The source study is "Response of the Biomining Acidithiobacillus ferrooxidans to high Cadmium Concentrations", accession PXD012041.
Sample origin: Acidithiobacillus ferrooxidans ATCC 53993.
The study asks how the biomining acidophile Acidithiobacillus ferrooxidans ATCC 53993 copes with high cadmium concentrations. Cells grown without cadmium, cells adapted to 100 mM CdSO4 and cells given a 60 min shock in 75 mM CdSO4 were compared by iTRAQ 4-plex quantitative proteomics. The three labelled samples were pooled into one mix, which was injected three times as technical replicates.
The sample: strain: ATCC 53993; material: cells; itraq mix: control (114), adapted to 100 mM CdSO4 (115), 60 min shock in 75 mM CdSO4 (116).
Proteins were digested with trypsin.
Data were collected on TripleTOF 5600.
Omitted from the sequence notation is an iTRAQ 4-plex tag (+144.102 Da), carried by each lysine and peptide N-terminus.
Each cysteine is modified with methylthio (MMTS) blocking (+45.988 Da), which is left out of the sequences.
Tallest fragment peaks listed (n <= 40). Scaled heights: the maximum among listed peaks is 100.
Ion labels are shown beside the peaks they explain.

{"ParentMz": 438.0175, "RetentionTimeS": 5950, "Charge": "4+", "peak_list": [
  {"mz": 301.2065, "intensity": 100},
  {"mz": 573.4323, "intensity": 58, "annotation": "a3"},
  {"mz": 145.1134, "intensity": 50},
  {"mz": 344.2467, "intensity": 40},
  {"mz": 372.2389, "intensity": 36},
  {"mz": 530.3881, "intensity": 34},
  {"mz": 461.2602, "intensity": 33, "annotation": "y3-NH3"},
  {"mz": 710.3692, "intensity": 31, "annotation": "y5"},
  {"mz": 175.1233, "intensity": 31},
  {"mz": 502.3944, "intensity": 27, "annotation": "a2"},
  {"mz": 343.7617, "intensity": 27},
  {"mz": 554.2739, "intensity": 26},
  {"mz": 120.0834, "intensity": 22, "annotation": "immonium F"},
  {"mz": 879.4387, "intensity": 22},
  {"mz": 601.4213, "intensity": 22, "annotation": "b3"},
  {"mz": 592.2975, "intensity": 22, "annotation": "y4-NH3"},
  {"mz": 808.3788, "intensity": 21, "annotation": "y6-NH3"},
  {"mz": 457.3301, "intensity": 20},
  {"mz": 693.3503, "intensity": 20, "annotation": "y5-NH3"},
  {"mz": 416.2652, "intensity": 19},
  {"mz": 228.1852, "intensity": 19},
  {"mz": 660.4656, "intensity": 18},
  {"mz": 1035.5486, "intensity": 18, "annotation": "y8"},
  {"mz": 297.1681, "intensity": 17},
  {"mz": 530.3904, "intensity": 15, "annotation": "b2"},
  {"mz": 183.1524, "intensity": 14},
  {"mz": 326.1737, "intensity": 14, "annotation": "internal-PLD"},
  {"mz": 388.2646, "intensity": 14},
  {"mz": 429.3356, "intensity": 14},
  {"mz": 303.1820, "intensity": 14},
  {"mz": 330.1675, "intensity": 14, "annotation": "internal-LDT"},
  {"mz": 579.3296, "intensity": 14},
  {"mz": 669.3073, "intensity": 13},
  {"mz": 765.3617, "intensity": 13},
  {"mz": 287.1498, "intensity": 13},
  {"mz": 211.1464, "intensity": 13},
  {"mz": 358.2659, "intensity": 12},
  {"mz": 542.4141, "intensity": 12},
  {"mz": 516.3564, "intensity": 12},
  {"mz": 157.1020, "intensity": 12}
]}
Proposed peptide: IKAIPLDTMFRR (confidence 90%)
Modifications: only the fixed ones
Elemental formula: C74[13C]6H137N21[15N]2O18S
Calculated mass: 1748.0375 Da
Precursor mass error: +2.0 ppm
Backbone bonds with an ion: 4 of 11
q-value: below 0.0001
From protein: Fructose-1,6-bisphosphate aldolase (DN052_12450, A0A2W1K0W2)
Protein's organism: Acidithiobacillus ferrooxidans
Measured neutral mass: 1748.041 Da
Residues the ladder does not order: I1-K2, P5-D7, T8-R12